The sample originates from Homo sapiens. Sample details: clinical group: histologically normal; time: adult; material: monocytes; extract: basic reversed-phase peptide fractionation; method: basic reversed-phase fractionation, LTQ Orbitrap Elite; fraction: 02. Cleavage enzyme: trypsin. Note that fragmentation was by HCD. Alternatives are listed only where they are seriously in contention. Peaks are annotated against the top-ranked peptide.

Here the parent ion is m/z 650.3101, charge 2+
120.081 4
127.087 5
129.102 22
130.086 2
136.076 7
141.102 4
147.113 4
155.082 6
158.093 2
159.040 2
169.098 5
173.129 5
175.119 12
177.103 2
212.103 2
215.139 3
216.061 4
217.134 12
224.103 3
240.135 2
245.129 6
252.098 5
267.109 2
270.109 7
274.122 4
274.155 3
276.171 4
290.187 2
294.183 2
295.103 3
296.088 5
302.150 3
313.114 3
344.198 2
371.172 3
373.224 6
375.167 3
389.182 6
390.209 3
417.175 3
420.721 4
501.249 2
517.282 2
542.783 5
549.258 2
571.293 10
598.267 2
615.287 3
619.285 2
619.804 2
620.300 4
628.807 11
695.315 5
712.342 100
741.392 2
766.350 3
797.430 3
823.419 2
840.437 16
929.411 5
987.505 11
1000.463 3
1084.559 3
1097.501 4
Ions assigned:
m/z 175.119: y1 +R
m/z 501.249: y3 +YY
m/z 615.287: y4 +N
m/z 712.342: y5 +P
m/z 840.437: y6 +K
m/z 420.721: y6++
m/z 987.505: y7 +F
m/z 1084.559: y8 +P
m/z 542.783: y8++
m/z 571.293: y9++ +G
m/z 159.040: b1 +(+43.01)-N(+0.98)
m/z 216.061: b2 +G
m/z 313.114: b3 +P
m/z 158.093: y1-NH3
m/z 598.267: y4-NH3
m/z 695.315: y5-NH3
m/z 295.103: b3-H2O
m/z 296.088: b3-NH3
m/z 127.087: internal GP-CO
m/z 155.082: internal GP
m/z 212.103: internal PN
m/z 217.134: internal PF-CO
m/z 245.129: internal PF
m/z 276.171: internal FK
m/z 302.150: internal GPF
m/z 373.224: internal PFK
m/z 375.167: internal PNY
m/z 120.081: imm F
m/z 136.076: imm Y
Sequence: (+43.01)-N(+0.98)GPFKPNYYR (prob. 99%)
Chemical formula: C60H82N16O17
Bond coverage: 8 of 9
Observed mass: 1298.606 Da
Order not fixed by the main ion series: none